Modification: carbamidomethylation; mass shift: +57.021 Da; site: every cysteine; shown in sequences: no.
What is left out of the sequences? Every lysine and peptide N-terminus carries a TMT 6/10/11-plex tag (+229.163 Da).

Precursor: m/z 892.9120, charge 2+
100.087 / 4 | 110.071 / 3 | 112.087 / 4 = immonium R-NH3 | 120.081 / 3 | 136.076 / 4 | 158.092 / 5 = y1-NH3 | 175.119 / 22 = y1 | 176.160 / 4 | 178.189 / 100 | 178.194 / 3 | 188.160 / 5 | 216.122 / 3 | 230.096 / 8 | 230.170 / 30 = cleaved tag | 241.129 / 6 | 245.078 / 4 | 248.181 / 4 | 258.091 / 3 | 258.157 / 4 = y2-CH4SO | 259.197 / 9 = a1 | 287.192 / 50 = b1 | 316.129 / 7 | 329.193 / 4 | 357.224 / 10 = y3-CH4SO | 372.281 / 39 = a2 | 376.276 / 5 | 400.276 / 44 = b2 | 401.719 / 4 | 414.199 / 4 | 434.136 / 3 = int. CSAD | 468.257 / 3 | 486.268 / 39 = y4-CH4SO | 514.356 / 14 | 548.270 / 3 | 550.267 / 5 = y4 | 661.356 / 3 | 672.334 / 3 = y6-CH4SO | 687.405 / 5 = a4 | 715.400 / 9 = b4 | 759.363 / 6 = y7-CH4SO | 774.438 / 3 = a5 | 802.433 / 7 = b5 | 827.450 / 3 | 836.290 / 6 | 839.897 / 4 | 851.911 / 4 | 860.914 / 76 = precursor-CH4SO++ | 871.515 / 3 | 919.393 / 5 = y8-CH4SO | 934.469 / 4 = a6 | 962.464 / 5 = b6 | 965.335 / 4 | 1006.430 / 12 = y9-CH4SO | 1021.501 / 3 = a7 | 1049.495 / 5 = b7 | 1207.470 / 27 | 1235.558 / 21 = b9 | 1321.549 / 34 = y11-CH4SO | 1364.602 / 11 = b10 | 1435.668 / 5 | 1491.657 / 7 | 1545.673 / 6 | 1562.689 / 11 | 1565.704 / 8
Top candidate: GLPW(+31.99)SCSADEVM(+15.99)R - 90%
Formula: C71[13C]4H118N19[15N]O26S2
Calculated monoisotopic mass: 1783.8072 Da
Intensity explained: 62%
Bond coverage: 9 of 12
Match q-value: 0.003
Source protein: Heterogeneous nuclear ribonucleoprotein H2 (HNRNPH2, P55795)
Location: 17-29
Measured neutral mass: 1783.809 Da
Order not fixed by the main ion series: P3-W4, A8-D9, V11-M12

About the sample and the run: The sample derives from Homo sapiens. Proteolysis was carried out with trypsin. Spectra from Q Exactive, fragmentation method HCD.